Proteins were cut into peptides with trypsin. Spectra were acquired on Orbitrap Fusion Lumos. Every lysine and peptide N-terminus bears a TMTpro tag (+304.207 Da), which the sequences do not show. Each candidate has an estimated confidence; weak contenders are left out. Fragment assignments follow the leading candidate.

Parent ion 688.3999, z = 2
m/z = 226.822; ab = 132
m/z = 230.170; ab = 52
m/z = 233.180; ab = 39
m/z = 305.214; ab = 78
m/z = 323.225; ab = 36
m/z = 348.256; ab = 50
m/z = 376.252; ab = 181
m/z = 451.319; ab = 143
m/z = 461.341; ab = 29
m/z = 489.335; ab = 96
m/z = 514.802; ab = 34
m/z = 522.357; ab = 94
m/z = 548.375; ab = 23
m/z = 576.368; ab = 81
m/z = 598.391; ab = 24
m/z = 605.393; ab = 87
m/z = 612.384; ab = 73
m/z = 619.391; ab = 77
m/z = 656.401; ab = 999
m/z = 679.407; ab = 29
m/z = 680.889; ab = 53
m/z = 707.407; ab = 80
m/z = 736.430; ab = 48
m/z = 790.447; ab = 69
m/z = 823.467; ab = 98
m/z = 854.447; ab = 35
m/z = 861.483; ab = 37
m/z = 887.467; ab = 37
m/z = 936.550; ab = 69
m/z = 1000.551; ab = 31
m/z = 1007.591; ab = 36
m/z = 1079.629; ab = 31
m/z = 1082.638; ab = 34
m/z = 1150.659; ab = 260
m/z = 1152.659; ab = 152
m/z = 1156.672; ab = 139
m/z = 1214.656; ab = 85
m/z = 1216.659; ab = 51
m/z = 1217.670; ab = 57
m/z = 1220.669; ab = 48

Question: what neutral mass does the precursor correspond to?
1374.785 Da, i.e. (m/z − 1.00728) × 2.

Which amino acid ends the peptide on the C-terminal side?
K (lysine).

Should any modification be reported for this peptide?
Yes. To be listed: oxidation on M5.

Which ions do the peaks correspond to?
451.32 is y1 | 522.36 is y2 | 887.47 is y5 | 1000.55 is y6 | 376.25 is b1 | 489.34 is b2 | 576.37 is b3 | 707.41 is b4 | 854.45 is b5 | 605.39 is y3-64 | 736.43 is y4-64 | 823.47 is y5-64 | 936.55 is y6-64 | 790.45 is b5-64 | 861.48 is b6-64 | 348.26 is a1 | 461.34 is a2 | 548.38 is a3 | 656.40 is precursor-64^2 | 305.21 is cleaved tag

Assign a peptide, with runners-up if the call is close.
ALSMM[Oxidation]AK, strong, 95%